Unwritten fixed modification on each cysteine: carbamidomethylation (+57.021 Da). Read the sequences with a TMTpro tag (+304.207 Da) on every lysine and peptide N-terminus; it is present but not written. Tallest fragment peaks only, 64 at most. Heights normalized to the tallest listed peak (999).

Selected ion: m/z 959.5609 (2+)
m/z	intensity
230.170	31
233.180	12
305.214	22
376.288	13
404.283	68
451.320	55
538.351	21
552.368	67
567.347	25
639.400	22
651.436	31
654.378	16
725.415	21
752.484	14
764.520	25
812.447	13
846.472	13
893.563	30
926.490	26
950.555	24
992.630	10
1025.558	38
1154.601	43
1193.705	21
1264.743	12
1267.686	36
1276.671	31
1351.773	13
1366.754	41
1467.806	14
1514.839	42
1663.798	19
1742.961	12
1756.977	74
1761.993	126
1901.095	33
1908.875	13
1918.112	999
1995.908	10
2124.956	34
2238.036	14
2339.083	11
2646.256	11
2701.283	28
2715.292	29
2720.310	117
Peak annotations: 451.320 = y1 +K, 552.368 = y2 +T, 651.436 = y3 +V, 764.520 = y4 +L, 893.563 = y5 +E, 992.630 = y6 +V, 1193.705 = y8 +SN, 1264.743 = y9 +A, 1351.773 = y10 +S, 1514.839 = y11 +Y, 404.283 = b1 +V, 567.347 = b2 +Y, 654.378 = b3 +S, 725.415 = b4 +A, 812.447 = b5 +S, 926.490 = b6 +N, 1025.558 = b7 +V, 1154.601 = b8 +E, 1267.686 = b9 +L, 1366.754 = b10 +V, 1467.806 = b11 +T, 376.288 = a1, 950.555 = parent-H2O++, 1918.112 = parent, 305.214 = intact tag
Sequence: VYSASNVELVTK [99%]
PTMs: only the fixed ones
Molecular formula: C74[13C]14H146N16[15N]4O26
Calculated mass: 1917.1068 Da
From protein: Ankyrin repeat domain-containing protein 13D (ANKRD13D, A0A9F3QTE8)
Organism: Python bivittatus
Precursor neutral mass: 1917.107 Da
Order taken from the database: none

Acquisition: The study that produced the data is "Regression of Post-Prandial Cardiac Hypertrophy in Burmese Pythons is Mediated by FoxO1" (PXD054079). This sample is of Python bivittatus origin. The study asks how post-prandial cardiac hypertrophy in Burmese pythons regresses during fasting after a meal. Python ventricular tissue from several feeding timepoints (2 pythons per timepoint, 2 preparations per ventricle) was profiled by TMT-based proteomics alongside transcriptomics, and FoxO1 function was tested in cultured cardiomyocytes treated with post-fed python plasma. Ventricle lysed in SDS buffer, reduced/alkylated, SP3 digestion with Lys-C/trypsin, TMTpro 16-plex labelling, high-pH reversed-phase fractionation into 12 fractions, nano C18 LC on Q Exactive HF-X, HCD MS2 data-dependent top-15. Digestion was done with trypsin. Spectra were acquired on Q Exactive HF-X. Fragment m/z values are singly charged equivalents where a charge could be assigned, and as recorded otherwise.